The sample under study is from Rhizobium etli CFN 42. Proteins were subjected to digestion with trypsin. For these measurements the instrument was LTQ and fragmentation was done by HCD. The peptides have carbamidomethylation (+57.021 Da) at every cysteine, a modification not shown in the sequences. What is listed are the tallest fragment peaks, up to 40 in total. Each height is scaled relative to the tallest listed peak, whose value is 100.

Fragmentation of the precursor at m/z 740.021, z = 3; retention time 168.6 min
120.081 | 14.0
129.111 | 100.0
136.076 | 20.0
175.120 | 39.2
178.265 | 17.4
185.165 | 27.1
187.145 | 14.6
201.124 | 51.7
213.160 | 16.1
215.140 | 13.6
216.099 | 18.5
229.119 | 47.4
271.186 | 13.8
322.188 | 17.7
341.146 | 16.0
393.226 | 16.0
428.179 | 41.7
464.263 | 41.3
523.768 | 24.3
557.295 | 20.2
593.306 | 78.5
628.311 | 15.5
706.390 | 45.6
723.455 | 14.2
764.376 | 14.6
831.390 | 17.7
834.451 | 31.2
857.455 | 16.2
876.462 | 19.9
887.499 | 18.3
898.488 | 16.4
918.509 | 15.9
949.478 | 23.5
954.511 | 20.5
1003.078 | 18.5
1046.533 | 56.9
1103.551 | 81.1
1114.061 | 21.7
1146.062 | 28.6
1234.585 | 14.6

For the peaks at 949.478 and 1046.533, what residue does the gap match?
The gap amounts to 97.055; the matching residue is proline (P) at residue mass 97.053.

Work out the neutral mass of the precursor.
A neutral mass of 2217.041 Da follows from (m/z − 1.00728) × 3.

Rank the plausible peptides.
DLINTPTNDMGPDQLEAAFR (firm)

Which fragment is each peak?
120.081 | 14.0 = immonium F
129.111 | 100.0 = unknown
136.076 | 20.0 = unknown
175.120 | 39.2 = y1
178.265 | 17.4 = unknown
185.165 | 27.1 = unknown
187.145 | 14.6 = unknown
201.124 | 51.7 = a2
213.160 | 16.1 = unknown
215.140 | 13.6 = unknown
216.099 | 18.5 = NT internal
229.119 | 47.4 = b2
271.186 | 13.8 = unknown
322.188 | 17.7 = y2
341.146 | 16.0 = PDQ internal
393.226 | 16.0 = y3
428.179 | 41.7 = PTND internal
464.263 | 41.3 = y4
523.768 | 24.3 = y9^2
557.295 | 20.2 = b5
593.306 | 78.5 = y5
628.311 | 15.5 = unknown
706.390 | 45.6 = y6
723.455 | 14.2 = unknown
764.376 | 14.6 = unknown
831.390 | 17.7 = y15^2
834.451 | 31.2 = y7
857.455 | 16.2 = unknown
876.462 | 19.9 = unknown
887.499 | 18.3 = unknown
898.488 | 16.4 = unknown
918.509 | 15.9 = unknown
949.478 | 23.5 = y8
954.511 | 20.5 = unknown
1003.078 | 18.5 = unknown
1046.533 | 56.9 = y9
1103.551 | 81.1 = y10
1114.061 | 21.7 = unknown
1146.062 | 28.6 = unknown
1234.585 | 14.6 = y11

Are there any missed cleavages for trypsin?
No site was missed.

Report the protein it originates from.
Probable leucine aminopeptidase protein (RHE_CH00213, Q2KDP9), residues 155 to 174.

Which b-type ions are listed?
b2 and b5.